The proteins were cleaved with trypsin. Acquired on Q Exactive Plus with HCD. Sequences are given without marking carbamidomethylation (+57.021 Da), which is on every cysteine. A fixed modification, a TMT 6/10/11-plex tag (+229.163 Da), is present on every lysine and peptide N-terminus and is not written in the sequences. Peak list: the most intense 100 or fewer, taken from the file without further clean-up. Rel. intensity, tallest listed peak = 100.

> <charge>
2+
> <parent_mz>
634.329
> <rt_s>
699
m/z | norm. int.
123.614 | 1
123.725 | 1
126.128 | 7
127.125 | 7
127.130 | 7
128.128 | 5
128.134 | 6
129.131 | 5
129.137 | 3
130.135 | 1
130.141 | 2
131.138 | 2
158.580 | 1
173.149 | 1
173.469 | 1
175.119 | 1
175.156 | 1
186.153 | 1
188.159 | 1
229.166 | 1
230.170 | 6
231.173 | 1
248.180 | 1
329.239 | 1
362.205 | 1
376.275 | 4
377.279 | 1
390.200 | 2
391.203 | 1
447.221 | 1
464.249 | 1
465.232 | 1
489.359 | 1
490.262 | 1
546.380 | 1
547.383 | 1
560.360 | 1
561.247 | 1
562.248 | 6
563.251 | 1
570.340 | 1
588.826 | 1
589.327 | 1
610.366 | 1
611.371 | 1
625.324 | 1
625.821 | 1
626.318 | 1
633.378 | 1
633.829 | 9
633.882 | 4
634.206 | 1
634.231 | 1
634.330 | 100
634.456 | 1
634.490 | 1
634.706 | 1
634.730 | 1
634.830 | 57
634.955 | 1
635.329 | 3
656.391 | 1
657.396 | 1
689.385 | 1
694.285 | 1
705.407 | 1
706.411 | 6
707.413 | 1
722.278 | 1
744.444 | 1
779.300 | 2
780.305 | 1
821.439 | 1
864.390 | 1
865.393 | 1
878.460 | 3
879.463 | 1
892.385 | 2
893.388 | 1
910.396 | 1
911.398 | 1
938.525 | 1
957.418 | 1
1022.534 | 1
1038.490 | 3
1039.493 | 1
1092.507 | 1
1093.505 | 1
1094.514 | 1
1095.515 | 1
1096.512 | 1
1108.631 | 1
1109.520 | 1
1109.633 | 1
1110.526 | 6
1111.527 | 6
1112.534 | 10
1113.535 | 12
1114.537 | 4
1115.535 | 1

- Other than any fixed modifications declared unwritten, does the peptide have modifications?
  Nope.

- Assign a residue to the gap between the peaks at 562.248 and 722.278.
  Delta = 160.030; match: cysteine (C) with carbamidomethylation (residue mass 160.031).

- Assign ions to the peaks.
  376.275  y1
489.359  y2
546.380  y3
706.411  y4
821.439  y5
878.460  y6
390.200  b1
447.221  b2
562.248  b3
722.278  b4
779.300  b5
892.385  b6
689.385  y4-NH3
362.205  a1
694.285  a4
864.390  a6
625.324  p-H2O^2+
625.821  p-NH3^2+
634.330  p^2+
230.170  cleaved tag
126.128  reporter
127.125  reporter
127.130  reporter
128.128  reporter
128.134  reporter
129.131  reporter
129.137  reporter
130.135  reporter
130.141  reporter
131.138  reporter
231.173  cleaved tag iso1
377.279  y1 iso1
391.203  b1 iso1
547.383  y3 iso1
563.251  b3 iso1
626.318  p-NH3^2+ iso1
707.413  y4 iso1
780.305  b5 iso1
865.393  a6 iso1
879.463  y6 iso1
893.388  b6 iso1

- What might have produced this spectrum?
  CGDCGIK
Posterior probability: 99%
Alternative assignments: -

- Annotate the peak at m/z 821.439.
  You are looking at y5 at m/z 821.439, which corresponds to the last 5 residues (DCGIK), charge 1+.

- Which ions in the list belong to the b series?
  b1, b2, b3, b4, b5 and b6.

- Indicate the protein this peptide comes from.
  Ribosomal protein l34-like protein (CTHT_0071430, G0SFN0, Chaetomium thermophilum), residues 45 to 51.